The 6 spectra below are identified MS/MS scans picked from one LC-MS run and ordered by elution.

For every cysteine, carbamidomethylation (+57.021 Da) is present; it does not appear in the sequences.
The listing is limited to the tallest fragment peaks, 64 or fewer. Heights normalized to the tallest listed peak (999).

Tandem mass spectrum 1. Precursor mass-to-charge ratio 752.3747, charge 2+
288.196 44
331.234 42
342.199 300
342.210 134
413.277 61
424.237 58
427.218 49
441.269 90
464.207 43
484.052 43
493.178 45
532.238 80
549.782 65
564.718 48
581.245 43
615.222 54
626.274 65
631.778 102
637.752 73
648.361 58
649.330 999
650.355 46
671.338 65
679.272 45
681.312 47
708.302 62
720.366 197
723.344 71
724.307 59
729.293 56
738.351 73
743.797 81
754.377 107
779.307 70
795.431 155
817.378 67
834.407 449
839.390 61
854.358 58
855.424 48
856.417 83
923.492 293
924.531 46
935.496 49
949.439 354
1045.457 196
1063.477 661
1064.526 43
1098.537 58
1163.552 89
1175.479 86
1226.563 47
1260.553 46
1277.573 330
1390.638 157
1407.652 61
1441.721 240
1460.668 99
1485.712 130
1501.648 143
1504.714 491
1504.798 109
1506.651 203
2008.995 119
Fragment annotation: y5 649.330, y6 720.366, y7 834.407, y8 949.439, y9 1063.477, y9 2+ 532.238, y11 1277.573, b3 342.199, b4 441.269, b8 855.424, y7-NH3 817.378, y9-H2O 1045.457, y11-NH3 1260.553, a4 413.277
Peptide matches:
1. LLDVNDNAPEFTR: 99%
Molecular formula: C65H102N18O23; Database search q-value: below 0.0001; Order taken from the database: P9-R13

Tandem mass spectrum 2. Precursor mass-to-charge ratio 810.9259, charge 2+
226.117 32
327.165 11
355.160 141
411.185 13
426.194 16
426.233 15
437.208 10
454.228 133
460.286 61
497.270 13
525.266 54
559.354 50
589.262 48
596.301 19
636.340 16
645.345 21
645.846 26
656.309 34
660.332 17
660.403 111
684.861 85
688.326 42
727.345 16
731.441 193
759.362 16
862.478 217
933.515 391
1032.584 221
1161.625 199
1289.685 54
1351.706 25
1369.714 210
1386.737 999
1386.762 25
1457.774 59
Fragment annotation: y4 460.286, y5 559.354, y6 660.403, y7 731.441, y8 862.478, y9 933.515, y10 1032.584, y11 1161.625, y12 1289.685, y12 2+ 645.345, y13 1386.737, y14 1457.774, b5 589.262, b6 688.326, b7 759.362, y12-H2O 2+ 636.340, y13-NH3 1369.714, y13-H2O 2+ 684.861, a6 660.332, internal PQ 226.117, internal PQE 355.160, internal APQE 426.194, internal PQEV 454.228, internal PQEVA 525.266, internal PQEVAM 656.309, y12 2+ 13C 645.846
Peptide matches:
1. YAPQEVAMATVTALR: 99%
Molecular formula: C71H117N19O22S; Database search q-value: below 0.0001; Order taken from the database: T12-R15

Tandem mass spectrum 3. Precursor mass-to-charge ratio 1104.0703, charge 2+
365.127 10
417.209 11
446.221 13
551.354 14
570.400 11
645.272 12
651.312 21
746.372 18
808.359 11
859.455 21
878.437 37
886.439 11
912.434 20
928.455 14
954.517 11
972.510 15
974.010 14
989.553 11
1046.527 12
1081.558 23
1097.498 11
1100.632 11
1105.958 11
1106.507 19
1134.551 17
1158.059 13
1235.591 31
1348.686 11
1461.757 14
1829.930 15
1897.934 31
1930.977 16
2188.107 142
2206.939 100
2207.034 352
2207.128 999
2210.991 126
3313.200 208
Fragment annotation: y5 651.312, y8 878.437, y11 1134.551, y12 1235.591, y13 1348.686, y14 1461.757, y19 2+ 974.010, b4 417.209, b7 746.372, b8 859.455, b9-H2O 954.517, parent 2207.128
Peptide matches:
1. LM[Oxidation]GVETVILTNAAGGLNQDFK: 90%
Molecular formula: C96H159N25O32S; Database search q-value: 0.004; Order taken from the database: L1-M2, G3-V4, E5-V7, N11-A13, G14-L16, N17-K21

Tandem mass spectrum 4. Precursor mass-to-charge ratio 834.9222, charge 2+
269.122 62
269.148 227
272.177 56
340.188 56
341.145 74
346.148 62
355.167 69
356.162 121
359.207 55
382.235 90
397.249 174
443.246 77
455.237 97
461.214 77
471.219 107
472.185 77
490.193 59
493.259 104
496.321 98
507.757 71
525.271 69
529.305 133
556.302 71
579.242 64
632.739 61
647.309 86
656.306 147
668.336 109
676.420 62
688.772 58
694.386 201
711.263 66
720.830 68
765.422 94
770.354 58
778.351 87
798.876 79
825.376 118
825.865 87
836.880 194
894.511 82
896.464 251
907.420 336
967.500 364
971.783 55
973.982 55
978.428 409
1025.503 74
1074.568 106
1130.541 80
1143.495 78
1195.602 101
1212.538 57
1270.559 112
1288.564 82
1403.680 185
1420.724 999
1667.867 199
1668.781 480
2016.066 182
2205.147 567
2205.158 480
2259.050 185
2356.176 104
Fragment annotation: y6 694.386, y7 765.422, y8 896.464, y9 967.500, y11 1195.602, y13 1420.724, y10-NH3 2+ 525.271, internal PQEVAM 656.306
Peptide matches:
1. FTPQEVAMATVTAFR: 90%
Molecular formula: C75H117N19O22S; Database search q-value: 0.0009; Order taken from the database: F1-T2, P3-Q4, E5-V6, T10-R15

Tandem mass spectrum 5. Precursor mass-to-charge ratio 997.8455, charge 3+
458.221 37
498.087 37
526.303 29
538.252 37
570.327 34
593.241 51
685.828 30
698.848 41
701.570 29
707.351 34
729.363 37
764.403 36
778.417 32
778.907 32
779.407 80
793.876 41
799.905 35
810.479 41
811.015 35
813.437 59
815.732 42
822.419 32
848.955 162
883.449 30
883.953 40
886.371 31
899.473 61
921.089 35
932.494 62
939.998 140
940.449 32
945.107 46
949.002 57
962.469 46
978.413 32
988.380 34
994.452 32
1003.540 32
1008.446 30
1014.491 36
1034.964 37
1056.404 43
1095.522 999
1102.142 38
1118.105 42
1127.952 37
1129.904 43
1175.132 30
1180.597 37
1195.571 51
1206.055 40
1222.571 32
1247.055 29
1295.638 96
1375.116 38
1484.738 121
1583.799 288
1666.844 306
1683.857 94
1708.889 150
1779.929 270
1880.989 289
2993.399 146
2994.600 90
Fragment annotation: y9 1095.522, y11 1295.638, y21 2+ 1180.597, b13 2+ 707.351, b14 1484.738, b15 1583.799, b16 2+ 848.955, b17 2+ 899.473, b18 2+ 949.002, b13-NH3 2+ 698.848, b17-H2O 1779.929, b18-H2O 2+ 939.998
Peptide matches:
1. GLAQDFAEQPIKDAVITVPAYFNQAER: 90%
Molecular formula: C135H207N35O42; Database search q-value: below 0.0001; Order taken from the database: G1-F6, A7-D13, P19-R27

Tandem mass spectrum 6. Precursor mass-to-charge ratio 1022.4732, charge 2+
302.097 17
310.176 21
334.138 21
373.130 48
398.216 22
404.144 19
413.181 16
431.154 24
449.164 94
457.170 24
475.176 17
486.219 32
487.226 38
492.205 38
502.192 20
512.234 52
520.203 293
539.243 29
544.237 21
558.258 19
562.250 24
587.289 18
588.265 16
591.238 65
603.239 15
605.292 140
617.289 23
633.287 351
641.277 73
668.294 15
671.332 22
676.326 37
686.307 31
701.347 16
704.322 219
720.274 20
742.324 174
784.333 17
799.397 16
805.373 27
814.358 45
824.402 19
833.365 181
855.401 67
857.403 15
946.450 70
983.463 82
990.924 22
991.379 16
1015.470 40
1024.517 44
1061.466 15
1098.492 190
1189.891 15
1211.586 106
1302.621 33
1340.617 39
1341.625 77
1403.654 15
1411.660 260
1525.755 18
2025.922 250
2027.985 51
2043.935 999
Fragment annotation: y2 310.176, y4 512.234, y5 641.277, y6 742.324, y7 855.401, y8 983.463, y9 1098.492, y10 1211.586, y11 1340.617, y12 1411.660, b3 334.138, b4 449.164, b5 520.203, b6 633.287, b7 704.322, b8 833.365, b9 946.450, b10 1061.466, b12 1302.621, b13 1403.654, b4-H2O 431.154, b5-H2O 502.192, b7-H2O 686.307, a5 492.205, a6 605.292, a7 676.326, a8 805.373, parent 2043.935, internal DDA 302.097, internal ELDQ 486.219
Peptide matches:
1. AFDDAIAELDQLTEDSYK: 99%
Molecular formula: C89H134N20O35; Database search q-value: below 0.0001; Order taken from the database: A1-D3, D15-S16, Y17-K18

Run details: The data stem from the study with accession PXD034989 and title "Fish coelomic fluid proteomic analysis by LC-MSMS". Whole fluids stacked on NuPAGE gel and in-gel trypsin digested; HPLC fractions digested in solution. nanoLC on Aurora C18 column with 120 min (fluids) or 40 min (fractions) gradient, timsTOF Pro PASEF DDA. Protease used: trypsin. For these measurements the instrument was timsTOF Pro.